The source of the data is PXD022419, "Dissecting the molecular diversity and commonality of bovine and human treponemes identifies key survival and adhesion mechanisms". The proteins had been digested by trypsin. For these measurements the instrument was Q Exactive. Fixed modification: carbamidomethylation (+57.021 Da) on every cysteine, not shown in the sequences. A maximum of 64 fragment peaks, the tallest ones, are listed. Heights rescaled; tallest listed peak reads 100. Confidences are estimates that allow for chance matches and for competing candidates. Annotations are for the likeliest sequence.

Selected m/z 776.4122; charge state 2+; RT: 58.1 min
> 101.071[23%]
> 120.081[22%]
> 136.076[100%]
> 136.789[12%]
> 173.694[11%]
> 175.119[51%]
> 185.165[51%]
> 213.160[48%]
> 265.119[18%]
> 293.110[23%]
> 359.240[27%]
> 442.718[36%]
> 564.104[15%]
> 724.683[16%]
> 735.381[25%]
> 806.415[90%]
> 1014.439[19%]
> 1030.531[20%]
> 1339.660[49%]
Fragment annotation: 136.076 = Y immonium, 806.415 = y7, 175.119 = y1, 185.165 = a2, 1339.660 = y11, 213.160 = b2, 359.240 = y3, 735.381 = y6, 101.071 = Q immonium, 120.081 = F immonium, 1030.531 = y9-17
Best match: IVYEQIAFNDAIR, probability 90%
Mods: none
Chemical formula: C71H110N18O21
Theoretical neutral mass: 1550.8093 Da
Share of listed intensity explained: 77%
Cleavages seen: 5 of 12
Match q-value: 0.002
From protein: Cache domain-containing protein (HMPREF9195_01460, A0AA87NSR9)
Protein positions: 112-124
Measured neutral mass: 1550.810 Da
Stretches of unproven order: I1-V2, Y3-I6, F8-D10, A11-I12